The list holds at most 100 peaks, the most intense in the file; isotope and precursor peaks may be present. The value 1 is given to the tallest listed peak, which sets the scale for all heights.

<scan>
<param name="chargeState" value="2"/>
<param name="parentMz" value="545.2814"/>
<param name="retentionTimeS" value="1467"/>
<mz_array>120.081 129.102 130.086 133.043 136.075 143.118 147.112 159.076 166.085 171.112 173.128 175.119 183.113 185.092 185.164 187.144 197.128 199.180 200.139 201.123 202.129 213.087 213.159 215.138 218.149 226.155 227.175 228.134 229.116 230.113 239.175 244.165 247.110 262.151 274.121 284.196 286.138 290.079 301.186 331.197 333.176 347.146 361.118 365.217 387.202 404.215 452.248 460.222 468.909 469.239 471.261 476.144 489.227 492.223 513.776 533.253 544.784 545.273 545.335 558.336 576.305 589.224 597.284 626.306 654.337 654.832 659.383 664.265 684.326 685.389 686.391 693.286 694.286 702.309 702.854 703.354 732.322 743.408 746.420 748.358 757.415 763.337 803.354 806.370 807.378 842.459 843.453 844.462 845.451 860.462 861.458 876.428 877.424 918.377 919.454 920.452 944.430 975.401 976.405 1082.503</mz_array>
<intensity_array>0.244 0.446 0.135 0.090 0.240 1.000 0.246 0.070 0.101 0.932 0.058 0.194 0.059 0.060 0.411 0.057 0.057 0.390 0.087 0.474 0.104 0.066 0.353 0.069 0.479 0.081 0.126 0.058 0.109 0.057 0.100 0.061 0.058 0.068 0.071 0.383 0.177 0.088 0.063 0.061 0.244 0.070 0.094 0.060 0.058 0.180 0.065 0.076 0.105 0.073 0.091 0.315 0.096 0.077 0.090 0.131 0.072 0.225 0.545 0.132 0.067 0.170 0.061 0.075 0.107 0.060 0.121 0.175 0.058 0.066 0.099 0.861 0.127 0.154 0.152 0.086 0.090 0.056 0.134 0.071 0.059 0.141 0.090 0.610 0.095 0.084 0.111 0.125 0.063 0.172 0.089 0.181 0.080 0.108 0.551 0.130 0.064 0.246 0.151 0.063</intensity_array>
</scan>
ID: AVLLC[+57.0215]EAN[+0.9840]AK 99%
Modifications: carbamidomethylation on C5 and deamidation on N8
Formula: C46H80N12O16S
Bond coverage: 8 of 9
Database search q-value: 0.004
Order not fixed by the main ion series: A1-V2
Annotation:
| m/z | ion |
|---|---|
| 143.118 | a2 |
| 171.112 | b2 |
| 693.286 | y6 |
| 806.370 | y7 |
| 919.454 | y8 |
| 218.149 | y2 |
| 201.123 | y2-17 |
| 129.102 | y1-18 |
| 185.164 | int VL-28 |
| 199.180 | int LL-28 |
| 284.196 | b3 |
| 213.159 | int VL |
| 476.144 | int C[+57.0215]EAN[+0.9840] |
| 147.112 | y1 |
| 333.176 | y3 |
| 404.215 | y4 |
| 130.086 | y1-17 |
| 533.253 | y5 |
| 920.452 | y8+i |
| 694.286 | y6+i |
| 227.175 | int LL |
| 807.378 | y7+i |
| 361.118 | int C[+57.0215]EA |
| 133.043 | imm C(cam) |
| 290.079 | int C[+57.0215]E |
| 200.139 | y2-18 |
| 274.121 | int LC[+57.0215] |
| 347.146 | y6^2 |
| 387.202 | int LLC[+57.0215] |

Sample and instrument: The proteins underwent trypsin digestion. Precursor fragmentation: HCD.